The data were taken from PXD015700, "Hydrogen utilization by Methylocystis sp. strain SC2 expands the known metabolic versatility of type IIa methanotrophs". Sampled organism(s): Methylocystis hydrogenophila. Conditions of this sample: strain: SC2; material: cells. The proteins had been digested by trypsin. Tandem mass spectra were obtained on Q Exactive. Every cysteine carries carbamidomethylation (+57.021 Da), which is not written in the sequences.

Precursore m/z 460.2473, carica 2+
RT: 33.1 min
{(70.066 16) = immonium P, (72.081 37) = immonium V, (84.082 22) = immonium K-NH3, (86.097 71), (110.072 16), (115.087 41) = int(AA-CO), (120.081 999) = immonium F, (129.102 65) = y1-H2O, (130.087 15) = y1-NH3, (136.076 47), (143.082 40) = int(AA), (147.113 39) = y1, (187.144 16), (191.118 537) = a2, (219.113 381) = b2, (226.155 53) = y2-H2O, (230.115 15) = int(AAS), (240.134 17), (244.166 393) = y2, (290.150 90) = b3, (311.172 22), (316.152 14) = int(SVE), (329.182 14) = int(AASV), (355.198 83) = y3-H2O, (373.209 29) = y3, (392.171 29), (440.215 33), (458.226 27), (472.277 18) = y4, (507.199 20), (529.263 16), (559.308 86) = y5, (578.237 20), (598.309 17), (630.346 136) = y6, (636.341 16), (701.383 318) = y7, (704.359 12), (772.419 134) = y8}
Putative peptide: FAAASVEPK - firm
Modifications: none
Molecular formula: C42H66N10O13
Theoretical neutral mass: 918.4811 Da
Intensity explained: 90%